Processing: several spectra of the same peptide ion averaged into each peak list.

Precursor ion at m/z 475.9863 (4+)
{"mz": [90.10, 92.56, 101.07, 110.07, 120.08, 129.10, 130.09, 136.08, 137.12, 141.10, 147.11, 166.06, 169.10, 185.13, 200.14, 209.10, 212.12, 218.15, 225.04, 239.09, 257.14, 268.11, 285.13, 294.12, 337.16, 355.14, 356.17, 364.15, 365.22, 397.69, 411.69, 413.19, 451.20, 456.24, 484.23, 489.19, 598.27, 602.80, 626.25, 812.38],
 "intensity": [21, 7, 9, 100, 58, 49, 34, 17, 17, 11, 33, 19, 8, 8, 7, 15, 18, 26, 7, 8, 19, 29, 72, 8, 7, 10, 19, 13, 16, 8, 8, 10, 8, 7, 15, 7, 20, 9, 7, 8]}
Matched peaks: [(147.11, "y1"), (218.15, "y2"), (365.22, "y3"), (602.80, "y11^2"), (285.13, "b2"), (356.17, "b3"), (413.19, "b4"), (484.23, "b5"), (598.27, "b6"), (129.10, "y1-18"), (130.09, "y1-17"), (200.14, "y2-18"), (257.14, "a2"), (456.24, "a5"), (209.10, "internal HA"), (337.16, "internal HAGA"), (110.07, "immonium H"), (120.08, "immonium F")]
Ranked matches:
#1 FHAGANVGCGRDHTLFAK	firm, 99%
Modified residues: none; Chemical formula: C83H125N27O23S; Calculated monoisotopic mass: 1899.9162 Da; Backbone bonds with an ion: 9 of 17; Protein match: Large ribosomal subunit protein bL27 (rpmA, P0A7L8); Position in protein: 45-62; Species: Escherichia coli

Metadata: Sample source (organism): Escherichia coli. The method of fragmentation was HCD.